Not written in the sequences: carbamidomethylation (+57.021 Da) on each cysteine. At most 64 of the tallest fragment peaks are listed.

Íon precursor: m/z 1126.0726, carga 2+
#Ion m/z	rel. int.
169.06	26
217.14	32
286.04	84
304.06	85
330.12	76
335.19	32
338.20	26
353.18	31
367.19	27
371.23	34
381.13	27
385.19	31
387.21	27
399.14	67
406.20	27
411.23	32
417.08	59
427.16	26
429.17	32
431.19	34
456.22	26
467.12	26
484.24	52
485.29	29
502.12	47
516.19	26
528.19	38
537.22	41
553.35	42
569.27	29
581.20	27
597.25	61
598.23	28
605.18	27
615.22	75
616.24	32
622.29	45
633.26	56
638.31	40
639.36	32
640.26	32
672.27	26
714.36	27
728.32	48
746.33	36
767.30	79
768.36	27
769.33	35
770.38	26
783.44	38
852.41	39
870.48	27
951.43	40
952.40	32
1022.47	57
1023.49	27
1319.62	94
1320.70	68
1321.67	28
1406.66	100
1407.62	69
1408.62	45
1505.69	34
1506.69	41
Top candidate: SDTISELVSPTVAALETMATSK - 99%
Modifications: none; Formula: C95H163N23O37S; Calculated mass: 2250.1301 Da; Explained intensity: 49%; Backbone bonds with an ion: 13 of 21; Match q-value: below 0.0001; Protein's organism: Trichodesmium erythraeum; Observed mass: 2250.131 Da; Residues the ladder does not order: S1-T3, S5-E6, P10-V12, A14-L15, T20-K22
Fragment annotation:
b_3-18: 286.04
b_3: 304.06
y_3: 335.19
b_4-18: 399.14
y_4: 406.20
b_4: 417.08
y_5: 537.22
a_6: 605.18
b_6-18: 615.22
b_6-18 iso1: 616.24
b_6: 633.26
y_6: 638.31
b_7-18: 728.32
b_7: 746.33
y_7: 767.30
y_7 iso1: 768.36
y_9: 951.43
y_10: 1022.47
y_10 iso1: 1023.49
y_13: 1319.62
y_13 iso1: 1320.70
y_14: 1406.66
y_14 iso1: 1407.62
y_15: 1505.69

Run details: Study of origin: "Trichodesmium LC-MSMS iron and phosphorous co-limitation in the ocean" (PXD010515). Species: Trichodesmium erythraeum IMS101. Sample conditions: strain: IMS101. Enzymatic digestion was performed using trypsin. These spectra were measured on Orbitrap Fusion. Fragment masses are of low resolution, good to about 0.5 m/z.